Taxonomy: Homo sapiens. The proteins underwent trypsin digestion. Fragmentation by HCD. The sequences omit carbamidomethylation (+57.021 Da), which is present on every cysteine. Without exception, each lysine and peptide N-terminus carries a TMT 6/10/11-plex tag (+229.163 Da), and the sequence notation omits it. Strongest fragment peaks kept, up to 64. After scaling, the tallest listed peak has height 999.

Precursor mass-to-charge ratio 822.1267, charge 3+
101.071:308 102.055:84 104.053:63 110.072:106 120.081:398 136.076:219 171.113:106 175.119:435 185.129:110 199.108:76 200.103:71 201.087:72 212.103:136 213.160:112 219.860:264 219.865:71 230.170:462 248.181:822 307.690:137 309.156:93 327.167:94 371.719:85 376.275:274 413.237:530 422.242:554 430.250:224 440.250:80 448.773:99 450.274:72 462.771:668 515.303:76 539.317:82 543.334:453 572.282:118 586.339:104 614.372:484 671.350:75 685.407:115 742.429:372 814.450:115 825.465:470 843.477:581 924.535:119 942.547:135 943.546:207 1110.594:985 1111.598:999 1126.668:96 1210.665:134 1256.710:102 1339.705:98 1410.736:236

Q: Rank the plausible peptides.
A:
- EALAQTVLAEVPTQLVSYFR | very high

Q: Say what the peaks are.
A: {"101.071": "Imm-Q", "102.055": "Imm-E", "120.081": "Imm-F", "136.076": "Imm-Y", "175.119": "y(1)+", "230.170": "cleaved tag", "309.156": "internal PTQ-H2O", "327.167": "internal PTQ", "413.237": "internal VLAE", "430.250": "b(2)+", "440.250": "internal PTQL", "539.317": "internal PTQLV", "543.334": "b(3)+", "572.282": "y(4)+", "614.372": "b(4)+", "671.350": "y(5)+", "742.429": "b(5)+", "825.465": "b(6)-H2O+", "843.477": "b(6)+", "924.535": "b(7)-H2O+", "942.547": "b(7)+", "1110.594": "y(9)+", "1111.598": "y(9)+ 13C", "1126.668": "b(9)+"}
Further peaks fit a co-eluting peptide: LGDAVEQGVINNTVLGYFIGR (3+), giving b(3)+ 515.303, b(4)+ 586.339, b(5)+ 685.407, b(6)+ 814.450